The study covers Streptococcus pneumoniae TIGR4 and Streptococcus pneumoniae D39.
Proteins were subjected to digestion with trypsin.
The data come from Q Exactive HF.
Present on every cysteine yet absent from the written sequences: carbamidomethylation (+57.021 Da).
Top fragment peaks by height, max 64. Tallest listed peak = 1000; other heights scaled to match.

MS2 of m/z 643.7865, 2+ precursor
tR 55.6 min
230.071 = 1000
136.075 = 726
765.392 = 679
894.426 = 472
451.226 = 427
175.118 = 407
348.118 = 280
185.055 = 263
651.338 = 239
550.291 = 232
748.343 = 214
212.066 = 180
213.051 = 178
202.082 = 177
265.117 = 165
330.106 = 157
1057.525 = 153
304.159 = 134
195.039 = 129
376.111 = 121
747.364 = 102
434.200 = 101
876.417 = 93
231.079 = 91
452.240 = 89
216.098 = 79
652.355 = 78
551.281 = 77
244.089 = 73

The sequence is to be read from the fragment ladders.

The precursor has m/z 643.7865 and charge 2+, which gives a neutral mass of 1285.558 Da.

Beginning at water plus a proton (19.018), read the y ions from the C-terminus:
y1 175.118: +156.100 = R
y2 304.159: +129.041 = E
y3 451.226: +147.067 = F
y4 550.291: +99.065 = V
y5 651.338: +101.047 = T
y6 765.392: +114.054 = N
y7 894.426: +129.034 = E
From the end of the y ladder to the whole peptide (MH+): 392.14 = unidentified residues

Sequence with mass gaps: [gap 392.14]ENTVFER.

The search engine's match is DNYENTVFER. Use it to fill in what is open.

- DNY: calculated 392.133, observed 392.14
Total: 1285.557 Da calculated, 1285.558 Da from the precursor.

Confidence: 0.99
Fragment ions:
136.075 imm. Y
175.118 y1
202.082 a2
212.066 b2-H2O
213.051 b2-NH3
216.098 int. NT
244.089 int. EN
304.159 y2
376.111 b3-NH3
434.200 y3-NH3
451.226 y3
550.291 y4
651.338 y5
747.364 y6-H2O
748.343 y6-NH3
765.392 y6
876.417 y7-H2O
894.426 y7